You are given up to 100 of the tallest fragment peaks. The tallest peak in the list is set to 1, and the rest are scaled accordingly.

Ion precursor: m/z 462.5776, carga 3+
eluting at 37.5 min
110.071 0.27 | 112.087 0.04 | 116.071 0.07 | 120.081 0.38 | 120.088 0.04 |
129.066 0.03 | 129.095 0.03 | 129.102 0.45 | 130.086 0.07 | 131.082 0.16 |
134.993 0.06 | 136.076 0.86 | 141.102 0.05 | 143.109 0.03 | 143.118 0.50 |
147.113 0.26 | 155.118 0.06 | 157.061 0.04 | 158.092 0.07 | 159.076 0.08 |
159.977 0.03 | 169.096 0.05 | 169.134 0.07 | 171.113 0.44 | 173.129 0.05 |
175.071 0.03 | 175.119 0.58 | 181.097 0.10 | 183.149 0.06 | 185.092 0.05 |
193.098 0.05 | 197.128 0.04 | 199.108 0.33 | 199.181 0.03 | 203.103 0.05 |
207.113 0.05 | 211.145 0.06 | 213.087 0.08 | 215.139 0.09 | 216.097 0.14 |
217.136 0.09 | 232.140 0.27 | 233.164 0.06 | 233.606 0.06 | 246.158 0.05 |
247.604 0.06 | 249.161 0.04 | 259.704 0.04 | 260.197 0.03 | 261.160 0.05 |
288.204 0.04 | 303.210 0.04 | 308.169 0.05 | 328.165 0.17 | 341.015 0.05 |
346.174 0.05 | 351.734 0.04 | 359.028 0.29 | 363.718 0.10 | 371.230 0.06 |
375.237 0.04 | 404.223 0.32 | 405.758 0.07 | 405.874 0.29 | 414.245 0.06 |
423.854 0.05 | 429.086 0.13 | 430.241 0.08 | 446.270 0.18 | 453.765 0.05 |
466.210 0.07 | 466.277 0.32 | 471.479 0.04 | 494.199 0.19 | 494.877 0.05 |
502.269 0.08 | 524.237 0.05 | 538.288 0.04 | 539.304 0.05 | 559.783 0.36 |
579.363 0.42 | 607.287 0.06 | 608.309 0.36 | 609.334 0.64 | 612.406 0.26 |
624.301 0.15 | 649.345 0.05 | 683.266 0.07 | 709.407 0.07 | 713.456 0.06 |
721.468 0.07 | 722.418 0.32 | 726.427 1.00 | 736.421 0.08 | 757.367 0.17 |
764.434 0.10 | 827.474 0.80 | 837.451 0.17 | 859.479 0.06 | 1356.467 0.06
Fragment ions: 110.071 [immonium H]; 112.087 [immonium R-NH3]; 136.076 [immonium Y]; 143.118 [a2]; 158.092 [y1-NH3]; 171.113 [b2]; 175.119 [y1]; 288.204 [y2]; 308.169 [int GHL]; 375.237 [y3]; 405.874 [y11³⁺]; 430.241 [y7²⁺]; 446.270 [y4]; 494.199 [int PDSGH]; 502.269 [y9²⁺]; 559.783 [y10²⁺]; 607.287 [int PDSGHL]; 608.309 [y11²⁺]; 609.334 [y5]; 722.418 [y6]; 859.479 [y7]
Peptide matches:
* GIPDSGHLYASIR, probability 99%
PTMs: none
Elemental formula: C61H96N18O19
Monoisotopic mass: 1384.7099 Da
Precursor error: +0.8 ppm
From protein: Presequence protease, mitochondrial (PITRM1, Q5JRX3)
Location: 713-725
Observed mass: 1384.711 Da
Residues whose order the peaks leave open: G1-I2, S5-G6

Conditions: Material from Homo sapiens was analysed. Peptides were fragmented with HCD.